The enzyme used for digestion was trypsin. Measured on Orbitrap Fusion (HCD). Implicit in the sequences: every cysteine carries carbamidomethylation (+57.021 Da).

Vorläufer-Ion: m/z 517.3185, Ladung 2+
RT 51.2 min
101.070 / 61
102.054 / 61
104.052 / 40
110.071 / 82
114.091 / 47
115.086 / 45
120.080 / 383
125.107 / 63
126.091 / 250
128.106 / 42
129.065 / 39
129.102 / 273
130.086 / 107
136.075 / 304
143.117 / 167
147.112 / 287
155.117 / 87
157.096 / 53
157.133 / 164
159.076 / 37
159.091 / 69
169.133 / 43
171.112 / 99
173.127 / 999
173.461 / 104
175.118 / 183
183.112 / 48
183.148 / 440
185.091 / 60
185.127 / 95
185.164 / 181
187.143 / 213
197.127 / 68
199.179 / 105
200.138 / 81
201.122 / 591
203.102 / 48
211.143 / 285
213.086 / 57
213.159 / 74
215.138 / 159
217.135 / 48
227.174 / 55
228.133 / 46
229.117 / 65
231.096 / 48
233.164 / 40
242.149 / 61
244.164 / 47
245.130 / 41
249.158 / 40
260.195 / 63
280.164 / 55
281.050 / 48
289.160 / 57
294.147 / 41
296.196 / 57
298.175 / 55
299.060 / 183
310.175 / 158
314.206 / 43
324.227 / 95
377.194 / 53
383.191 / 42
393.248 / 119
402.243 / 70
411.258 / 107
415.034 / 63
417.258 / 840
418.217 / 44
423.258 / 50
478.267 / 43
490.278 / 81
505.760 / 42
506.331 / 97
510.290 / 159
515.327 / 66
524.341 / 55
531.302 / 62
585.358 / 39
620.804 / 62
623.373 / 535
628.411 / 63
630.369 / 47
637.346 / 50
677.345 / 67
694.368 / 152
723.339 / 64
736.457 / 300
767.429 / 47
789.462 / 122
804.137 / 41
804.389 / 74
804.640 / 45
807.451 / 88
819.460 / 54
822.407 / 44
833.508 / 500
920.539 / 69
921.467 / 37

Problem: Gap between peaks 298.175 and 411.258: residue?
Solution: Taking the difference yields 113.083, in agreement with leucine or isoleucine (L/I), residue mass 113.084.

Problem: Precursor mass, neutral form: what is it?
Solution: In daltons, 1032.622, from (m/z − 1.00728) × 2.

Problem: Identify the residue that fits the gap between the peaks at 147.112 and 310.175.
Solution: The spacing of 163.063 matches tyrosine (Y), whose residue mass is 163.063.

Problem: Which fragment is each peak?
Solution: y1 at 147.112; y2 at 310.175; y3 at 423.258; y5 at 623.373; y6 at 736.457; y7 at 833.508; y7(2+) at 417.258; y8 at 920.539; b2 at 201.122; b3 at 298.175; b4 at 411.258; y1-H2O at 129.102; y1-NH3 at 130.086; b2-H2O at 183.112; b3-H2O at 280.164; b4-H2O at 393.248; a2 at 173.127; int SP-CO at 157.096; int PI-CO at 183.148; int SP at 185.091; int IL-CO at 199.179; int PI at 211.143; int IL at 227.174; int ISI-H2O at 296.196; int ISI at 314.206; int PISIL at 524.341; imm Y at 136.075

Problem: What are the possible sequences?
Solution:
  LSPISILYK (fairly high, 90%)
  LSPIISLYK (very low, 10%)
The order of two neighbouring residues is in doubt.

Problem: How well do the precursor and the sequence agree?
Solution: By calculation the m/z is 517.3182, which means an error of +0.5 ppm.

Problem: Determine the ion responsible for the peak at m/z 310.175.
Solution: The ion observed at m/z 310.175 is y2. It represents the last 2 residues (YK), charge 1+.

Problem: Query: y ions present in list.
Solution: y1, y2, y3, y5, y6, y7 and y8.

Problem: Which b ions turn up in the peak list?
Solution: b2, b3 and b4.